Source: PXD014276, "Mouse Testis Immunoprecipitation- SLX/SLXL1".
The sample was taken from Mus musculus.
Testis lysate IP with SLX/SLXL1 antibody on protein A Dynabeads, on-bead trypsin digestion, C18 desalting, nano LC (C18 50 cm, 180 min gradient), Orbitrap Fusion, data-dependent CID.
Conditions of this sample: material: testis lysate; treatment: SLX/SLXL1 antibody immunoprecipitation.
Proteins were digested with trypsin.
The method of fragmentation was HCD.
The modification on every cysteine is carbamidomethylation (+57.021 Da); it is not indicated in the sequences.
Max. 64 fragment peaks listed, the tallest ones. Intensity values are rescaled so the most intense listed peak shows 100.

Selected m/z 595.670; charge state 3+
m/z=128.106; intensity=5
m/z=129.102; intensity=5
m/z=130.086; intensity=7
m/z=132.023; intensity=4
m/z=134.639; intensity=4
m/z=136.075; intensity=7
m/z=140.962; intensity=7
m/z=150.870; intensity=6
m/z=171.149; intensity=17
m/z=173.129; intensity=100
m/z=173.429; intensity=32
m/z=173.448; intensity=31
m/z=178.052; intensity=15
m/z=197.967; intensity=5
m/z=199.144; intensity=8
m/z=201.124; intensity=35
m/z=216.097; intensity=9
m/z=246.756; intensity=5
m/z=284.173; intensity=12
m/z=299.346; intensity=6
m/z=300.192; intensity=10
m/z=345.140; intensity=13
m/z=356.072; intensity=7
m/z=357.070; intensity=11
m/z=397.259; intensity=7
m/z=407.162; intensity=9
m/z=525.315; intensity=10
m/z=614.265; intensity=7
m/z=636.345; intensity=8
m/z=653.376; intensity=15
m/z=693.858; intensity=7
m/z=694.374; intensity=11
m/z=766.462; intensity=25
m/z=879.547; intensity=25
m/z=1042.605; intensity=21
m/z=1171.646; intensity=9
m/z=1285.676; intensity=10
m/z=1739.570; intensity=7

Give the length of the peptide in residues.
15 residues in total.

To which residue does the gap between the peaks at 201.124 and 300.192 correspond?
The spacing comes out at 99.068. That corresponds to valine (V), residue mass 99.068.

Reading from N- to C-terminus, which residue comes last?
The residue is lysine (K).

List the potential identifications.
SLVVTNEYLLQQLHK, probability 99%

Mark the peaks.
129.10 [y1-18]; 130.09 [y1-17]; 136.08 [Imm-Y]; 171.15 [VV-28 internal]; 173.13 [a2]; 199.14 [VV internal]; 201.12 [b2]; 216.10 [TN internal]; 284.17 [y2]; 300.19 [b3]; 345.14 [TNE internal]; 397.26 [y3]; 525.32 [y4]; 636.35 [y5-17]; 653.38 [y5]; 766.46 [y6]; 879.55 [y7]; 1042.61 [y8]; 1171.65 [y9]; 1285.68 [y10]

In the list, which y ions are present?
y2, y3, y4, y5, y6, y7, y8, y9 and y10.

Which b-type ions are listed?
b2 and b3.

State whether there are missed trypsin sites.
Zero.